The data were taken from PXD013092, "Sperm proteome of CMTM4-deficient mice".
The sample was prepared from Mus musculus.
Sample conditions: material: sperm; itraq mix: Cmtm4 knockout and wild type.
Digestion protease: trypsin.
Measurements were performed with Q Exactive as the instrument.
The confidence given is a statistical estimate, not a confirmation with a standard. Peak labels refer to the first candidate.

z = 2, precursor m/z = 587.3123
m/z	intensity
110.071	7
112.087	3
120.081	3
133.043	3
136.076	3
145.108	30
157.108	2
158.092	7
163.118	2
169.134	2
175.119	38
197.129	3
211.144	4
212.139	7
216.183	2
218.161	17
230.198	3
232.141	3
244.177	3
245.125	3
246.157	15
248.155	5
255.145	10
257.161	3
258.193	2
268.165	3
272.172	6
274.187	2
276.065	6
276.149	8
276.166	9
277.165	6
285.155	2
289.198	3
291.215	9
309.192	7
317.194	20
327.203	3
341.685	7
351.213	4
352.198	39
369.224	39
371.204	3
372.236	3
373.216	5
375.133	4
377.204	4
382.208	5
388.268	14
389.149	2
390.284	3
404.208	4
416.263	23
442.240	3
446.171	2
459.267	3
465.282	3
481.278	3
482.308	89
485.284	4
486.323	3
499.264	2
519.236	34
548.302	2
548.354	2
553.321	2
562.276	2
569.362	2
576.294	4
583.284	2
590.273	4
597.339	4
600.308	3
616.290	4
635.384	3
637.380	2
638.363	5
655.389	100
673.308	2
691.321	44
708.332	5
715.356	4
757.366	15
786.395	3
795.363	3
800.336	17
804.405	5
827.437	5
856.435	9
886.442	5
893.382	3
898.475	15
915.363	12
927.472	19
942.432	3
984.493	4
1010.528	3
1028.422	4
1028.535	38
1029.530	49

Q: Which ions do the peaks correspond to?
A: 175.119 [y(1)], 274.187 [y(2)], 459.267 [y(4)], 655.389 [y(6)], 827.437 [y(8)], 898.475 [y(9)], 276.149 [b(1)], 404.208 [b(3)], 519.236 [b(4)], 616.290 [b(5)], 715.356 [b(6)], 786.395 [b(7)], 157.108 [y(1)-H2O], 158.092 [y(1)-NH3], 257.161 [y(2)-NH3], 371.204 [y(3)-NH3], 442.240 [y(4)-NH3], 638.363 [y(6)-NH3], 248.155 [a(1)], 268.165 [internal PVA], 285.155 [internal VAN], 382.208 [internal PVAN], 481.278 [internal PVANV], 112.087 [immonium R-NH3], 145.108 [cleaved tag]

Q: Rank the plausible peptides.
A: (itraq4)-MAGDPVANVR 99%
Likely co-fragmented peptide: (itraq4)-TAVC(cam)DIPPR, 2+, precursor 586.81. Ions: 272.172 [y(2)], 317.194 [b(2)], 369.224 [y(3)], 416.263 [b(3)], 482.308 [y(4)], 576.294 [b(4)], 597.339 [y(5)], 691.321 [b(5)], 757.366 [y(6)], 804.405 [b(6)], 856.435 [y(7)], 927.472 [y(8)]